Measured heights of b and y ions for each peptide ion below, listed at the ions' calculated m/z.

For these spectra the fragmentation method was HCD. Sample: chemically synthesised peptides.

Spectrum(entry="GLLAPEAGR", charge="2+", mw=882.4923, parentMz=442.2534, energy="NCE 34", masses=[171.11, 175.12, 232.14, 265.14, 284.20, 303.18, 432.22, 529.27, 600.31, 713.39], heights=[21, 100, 4, 22, 10, 16, 7, 62, 21, 10], assignment=["b2", "y1", "y2", "y5++", "b3", "y3", "y4", "y5", "y6", "y7"])

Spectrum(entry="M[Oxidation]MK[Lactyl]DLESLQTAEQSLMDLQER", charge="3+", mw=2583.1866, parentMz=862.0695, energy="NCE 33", masses=[175.12, 545.30, 594.23, 660.32, 660.33, 791.37, 836.35, 904.46, 991.49, 1119.55, 1248.59, 1319.63, 1420.67], heights=[100, 60, 28, 41, 41, 82, 37, 31, 70, 45, 48, 36, 50], assignment=["y1", "y4", "b4", "y11++", "y5", "y6", "b6", "y7", "y8", "y9", "y10", "y11", "y12"])

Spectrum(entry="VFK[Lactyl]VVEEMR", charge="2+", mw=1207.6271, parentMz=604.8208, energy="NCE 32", masses=[175.12, 247.14, 306.16, 332.16, 435.20, 447.26, 481.75, 546.33, 555.29, 564.24, 645.40, 663.31, 762.38, 774.44, 962.50, 1109.57], heights=[28, 15, 28, 1, 13, 46, 10, 4, 13, 16, 1, 73, 100, 3, 65, 8], assignment=["y1", "b2", "y2", "y5++", "y3", "b3", "y7++", "b4", "y8++", "y4", "b5", "y5", "y6", "b6", "y7", "y8"])